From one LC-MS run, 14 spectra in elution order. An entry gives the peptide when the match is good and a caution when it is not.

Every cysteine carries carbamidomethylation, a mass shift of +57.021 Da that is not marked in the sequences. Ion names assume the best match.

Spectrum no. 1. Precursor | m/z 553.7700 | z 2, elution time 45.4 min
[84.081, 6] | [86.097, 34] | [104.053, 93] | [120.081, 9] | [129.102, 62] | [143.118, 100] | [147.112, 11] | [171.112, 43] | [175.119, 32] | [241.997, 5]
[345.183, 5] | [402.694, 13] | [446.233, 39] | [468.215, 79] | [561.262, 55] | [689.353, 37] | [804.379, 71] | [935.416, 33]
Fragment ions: 175.119 y1, 446.233 y4, 561.262 y5, 689.353 y6, 345.183 y6^2, 804.379 y7, 402.694 y7^2, 935.416 y8, 468.215 y8^2, 171.112 b2, 143.118 a2, 84.081 Imm-K-17, 86.097 Imm-L/I, 104.053 Imm-M
Call: GLMDKDAAER at M+1
Confidence: 99%
Competing matches: none
PTMs: none | Calculated monoisotopic mass: 1104.5234 Da | Bonds covered: 6 of 9 | Species: Pseudomonas putida

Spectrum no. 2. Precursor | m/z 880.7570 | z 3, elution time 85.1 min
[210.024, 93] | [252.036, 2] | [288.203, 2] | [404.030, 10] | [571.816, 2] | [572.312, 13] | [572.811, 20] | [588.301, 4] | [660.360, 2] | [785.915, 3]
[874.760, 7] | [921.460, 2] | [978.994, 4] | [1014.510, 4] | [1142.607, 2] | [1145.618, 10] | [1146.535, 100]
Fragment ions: 288.203 y2, 588.301 y5, 1142.607 y10, 571.816 y10^2, 785.915 y14^2, 921.460 y17^2, 978.994 y18^2, 1014.510 y19^2, 874.760 parent-18^3
Call: ASTESHADVGDKANDALRVN[+0.9840]GNELR
Confidence: 85%
Competing matches: another sequence or form (15%)
PTMs: deamidation on N20 | Calculated monoisotopic mass: 2639.2535 Da | Bonds covered: 7 of 24 | Species: Pseudomonas putida

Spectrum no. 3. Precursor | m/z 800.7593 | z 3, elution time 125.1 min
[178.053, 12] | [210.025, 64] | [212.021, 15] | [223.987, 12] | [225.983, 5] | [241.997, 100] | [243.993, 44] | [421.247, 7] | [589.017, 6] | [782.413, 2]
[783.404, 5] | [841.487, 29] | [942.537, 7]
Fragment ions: 841.487 y8, 421.247 y8^2, 942.537 y9
Call: ALDAQQAKVDDTSLTPSAQVLAR at M+2
Confidence: 60%
Competing matches: another sequence or form (40%)

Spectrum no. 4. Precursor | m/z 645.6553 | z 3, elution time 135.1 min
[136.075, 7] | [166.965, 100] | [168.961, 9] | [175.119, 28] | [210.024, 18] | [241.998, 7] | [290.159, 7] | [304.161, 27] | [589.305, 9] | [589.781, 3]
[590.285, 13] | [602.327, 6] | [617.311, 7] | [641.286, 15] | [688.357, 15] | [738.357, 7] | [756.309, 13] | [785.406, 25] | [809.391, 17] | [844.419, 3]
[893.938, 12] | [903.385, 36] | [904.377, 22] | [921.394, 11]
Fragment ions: 175.119 y1, 617.311 y4, 688.357 y5, 785.406 y6, 893.938 y15^2, 136.075 Imm-Y
Call: FGCYRPPLASPAWQQR at M+1
Confidence: 90%
Competing matches: none
PTMs: only the fixed ones | Calculated monoisotopic mass: 1932.9417 Da | Bonds covered: 5 of 15 | Species: Pseudomonas putida

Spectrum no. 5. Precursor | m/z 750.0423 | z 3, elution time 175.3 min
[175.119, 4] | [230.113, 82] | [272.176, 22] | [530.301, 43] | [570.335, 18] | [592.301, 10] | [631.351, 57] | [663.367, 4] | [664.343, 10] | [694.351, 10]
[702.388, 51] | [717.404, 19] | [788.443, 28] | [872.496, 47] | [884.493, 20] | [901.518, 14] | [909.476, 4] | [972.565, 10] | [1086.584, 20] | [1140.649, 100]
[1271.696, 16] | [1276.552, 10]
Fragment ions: 175.119 y1, 530.301 y5, 631.351 y6, 702.388 y7, 872.496 y9, 1086.584 y11, 1276.552 b11, 272.176 a2, 230.113 internal-ATG
Call: WIGAYENNNVDVGLATGLQGR at M+1
Confidence: 85%
Competing matches: another sequence or form (15%)
PTMs: none | Calculated monoisotopic mass: 2246.1080 Da | Bonds covered: 7 of 20 | Species: Pseudomonas putida

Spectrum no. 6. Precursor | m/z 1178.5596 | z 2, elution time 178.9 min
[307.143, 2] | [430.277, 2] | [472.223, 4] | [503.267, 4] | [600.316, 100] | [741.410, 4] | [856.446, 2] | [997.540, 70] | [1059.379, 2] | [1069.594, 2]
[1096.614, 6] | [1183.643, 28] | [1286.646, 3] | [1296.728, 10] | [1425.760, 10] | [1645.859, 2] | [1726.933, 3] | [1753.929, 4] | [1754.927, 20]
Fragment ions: 430.277 y4, 997.540 y10, 1096.614 y11, 1183.643 y12, 1296.728 y13, 1425.760 y14, 1645.859 y16, 1059.379 b10
Call: SGYTGEDGYEISVPVNAADALAR at M+1
Confidence: 45%
Competing matches: SGYTGEDGYEISVPAQAAEALAR at M+1 (40%)
Different peptides fit this precursor.

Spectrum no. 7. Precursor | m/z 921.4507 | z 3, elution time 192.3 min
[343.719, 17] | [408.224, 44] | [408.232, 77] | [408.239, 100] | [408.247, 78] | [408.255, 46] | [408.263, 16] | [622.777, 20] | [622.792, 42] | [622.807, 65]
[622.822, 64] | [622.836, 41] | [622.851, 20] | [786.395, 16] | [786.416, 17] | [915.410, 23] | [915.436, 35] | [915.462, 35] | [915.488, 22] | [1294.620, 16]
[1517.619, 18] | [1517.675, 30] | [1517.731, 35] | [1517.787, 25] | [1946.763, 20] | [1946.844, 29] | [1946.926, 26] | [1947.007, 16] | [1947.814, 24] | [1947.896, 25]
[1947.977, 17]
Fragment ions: 343.719 y5^2, 408.239 y6^2, 622.822 y10^2, 1947.977 y17, 1517.731 b14, 1946.844 b18, 915.436 parent-17^3
Call: SREALQESLSAVMDNEADELELRR at M+1
Confidence: 60%
Competing matches: another sequence or form (40%)

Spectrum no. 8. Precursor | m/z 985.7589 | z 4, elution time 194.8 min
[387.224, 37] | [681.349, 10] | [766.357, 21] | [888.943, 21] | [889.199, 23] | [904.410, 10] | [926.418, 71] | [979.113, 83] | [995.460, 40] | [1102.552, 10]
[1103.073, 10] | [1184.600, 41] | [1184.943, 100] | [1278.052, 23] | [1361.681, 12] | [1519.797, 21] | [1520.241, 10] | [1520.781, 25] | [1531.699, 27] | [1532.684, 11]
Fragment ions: 1361.681 y11, 681.349 y11^2, 1102.552 y19^2, 1519.797 y27^2, 1184.600 y32^3, 387.224 b4, 1184.943 y32^3 M+1
Call: LTATPSVTEGGEITYTITLTNKDGLPINNHSELYFK at M+2
Confidence: 60%
Competing matches: another sequence or form (40%)

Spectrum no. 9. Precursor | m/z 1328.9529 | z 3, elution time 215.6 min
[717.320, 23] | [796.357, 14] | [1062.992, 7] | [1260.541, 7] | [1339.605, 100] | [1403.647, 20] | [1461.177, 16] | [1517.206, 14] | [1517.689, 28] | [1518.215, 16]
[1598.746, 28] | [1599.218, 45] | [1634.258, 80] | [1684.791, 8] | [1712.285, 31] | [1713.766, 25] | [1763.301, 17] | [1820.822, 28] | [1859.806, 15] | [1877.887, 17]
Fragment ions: 796.357 y6, 1339.605 y10, 1062.992 y17^2, 1517.206 y25^2, 1598.746 y26^2, 1634.258 y27^2, 1712.285 y29^2, 717.320 b7
Call: ACIDTGVAYLDTAIHEEPGKICETPPWYGNYEWK at M+1
Confidence: 60%
Competing matches: another sequence or form (40%)

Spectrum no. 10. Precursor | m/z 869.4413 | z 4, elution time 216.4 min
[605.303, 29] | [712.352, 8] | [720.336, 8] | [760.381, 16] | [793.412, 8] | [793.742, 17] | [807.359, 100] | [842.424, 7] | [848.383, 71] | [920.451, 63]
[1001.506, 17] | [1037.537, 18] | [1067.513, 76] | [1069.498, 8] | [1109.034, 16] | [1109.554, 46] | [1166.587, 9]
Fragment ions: 605.303 y5, 720.336 y6, 807.359 y7, 920.451 y8, 1067.513 y9, 1166.587 y10
Call: EWRPPYNILLRDDKSYPYVFLSDGEFPR at M+2
Confidence: 60%
Competing matches: another sequence or form (40%)

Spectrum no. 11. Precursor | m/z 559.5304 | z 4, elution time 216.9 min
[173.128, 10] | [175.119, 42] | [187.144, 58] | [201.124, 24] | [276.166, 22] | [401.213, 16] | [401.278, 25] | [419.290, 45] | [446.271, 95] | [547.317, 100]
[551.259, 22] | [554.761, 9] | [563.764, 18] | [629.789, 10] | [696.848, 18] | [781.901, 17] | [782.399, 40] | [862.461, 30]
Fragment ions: 175.119 y1, 276.166 y2, 446.271 y4, 547.317 y5, 862.461 y8, 563.764 b9^2, 554.761 b9-18^2, 173.128 internal-IS-28, 201.124 internal-IS
Call: EHKITEVECMISDLTGITR at M+3
Confidence: 90%
Competing matches: none
PTMs: only the fixed ones | Calculated monoisotopic mass: 2231.0926 Da | Bonds covered: 6 of 18 | Species: Pseudomonas putida

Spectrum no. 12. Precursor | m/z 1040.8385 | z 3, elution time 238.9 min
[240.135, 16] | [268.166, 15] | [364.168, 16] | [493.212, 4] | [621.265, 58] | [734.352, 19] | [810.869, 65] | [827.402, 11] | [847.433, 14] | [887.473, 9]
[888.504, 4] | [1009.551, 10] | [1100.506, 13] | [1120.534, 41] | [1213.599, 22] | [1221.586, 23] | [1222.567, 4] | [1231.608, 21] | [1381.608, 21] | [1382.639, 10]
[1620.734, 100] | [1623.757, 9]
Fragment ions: 364.168 y3, 493.212 y4, 621.265 y6, 734.352 y7, 847.433 y8, 1120.534 y11, 1221.586 y12, 1381.608 y13, 1620.734 y16, 810.869 y16^2, 827.402 b8, 1231.608 b12, 1100.506 b11-18, 1213.599 b12-18, 240.135 internal-PAA, 268.166 internal-PAV
Call: VQGDVAAWFGSLPAVPAACTGSELLGAEGCK at M+2
Confidence: 90%
Competing matches: none
PTMs: only the fixed ones | Calculated monoisotopic mass: 3117.4900 Da | Bonds covered: 11 of 30 | Species: Pseudomonas putida

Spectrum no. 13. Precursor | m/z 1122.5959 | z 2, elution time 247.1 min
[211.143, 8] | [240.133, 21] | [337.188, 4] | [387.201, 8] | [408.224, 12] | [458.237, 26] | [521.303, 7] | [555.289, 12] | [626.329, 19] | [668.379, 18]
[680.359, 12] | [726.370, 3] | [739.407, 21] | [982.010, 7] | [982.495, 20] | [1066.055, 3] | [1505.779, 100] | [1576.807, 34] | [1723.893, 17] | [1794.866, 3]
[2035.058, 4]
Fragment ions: 680.359 y6, 1505.779 y14, 1576.807 y15, 1723.893 y16, 982.010 y19^2, 1066.055 y21^2, 211.143 b2, 521.303 b6, 668.379 b7, 739.407 b8, 240.133 internal-APA, 337.188 internal-PAPA, 387.201 internal-PAAF, 408.224 internal-PAPAA, 458.237 internal-PAAFA, 555.289 internal-PAPAAF
Call: IPAPAAFAPSSLN[+0.9840]NVLGEYLAK
Confidence: 45%
Competing matches: IPAPAAFAPSSLNN[+0.9840]VLGEYLAK (40%); another sequence or form (15%)
The doubt is over which residue is modified.
Species: Pseudomonas putida

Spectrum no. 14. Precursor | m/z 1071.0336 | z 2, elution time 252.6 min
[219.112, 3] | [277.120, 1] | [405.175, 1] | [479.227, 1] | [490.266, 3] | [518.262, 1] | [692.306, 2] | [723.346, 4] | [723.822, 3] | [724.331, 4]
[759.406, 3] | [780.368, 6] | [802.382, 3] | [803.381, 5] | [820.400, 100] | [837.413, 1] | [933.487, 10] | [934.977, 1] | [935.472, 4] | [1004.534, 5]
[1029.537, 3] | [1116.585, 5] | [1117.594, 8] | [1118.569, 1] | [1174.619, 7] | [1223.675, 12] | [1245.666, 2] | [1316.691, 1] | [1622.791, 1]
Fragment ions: 479.227 y4, 723.346 y6, 820.400 y7, 933.487 y8, 1004.534 y9, 1117.594 y10, 1174.619 y11, 1245.666 y12, 219.112 b2, 405.175 b4, 518.262 b5, 802.382 y7-18, 803.381 y7-17, 490.266 a5, 277.120 internal-FE
Call: AFEGIFETAGLAIPPFSNMK at M+1
Confidence: 90%
Competing matches: none
PTMs: none | Calculated monoisotopic mass: 2139.0711 Da | Bonds covered: 11 of 19 | Species: Pseudomonas putida

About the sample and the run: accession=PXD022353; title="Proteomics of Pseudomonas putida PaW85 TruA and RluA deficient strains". This sample is of Pseudomonas putida KT2440 origin. Recorded for this sample: strain: PaW85 (KT2440 isogenic); material: whole cells; genotype: rluA deletion; medium: M9 glucose + casamino acids; time: mid-log phase. Peptides were generated by digestion with trypsin. Acquisition instrument: LTQ Orbitrap XL.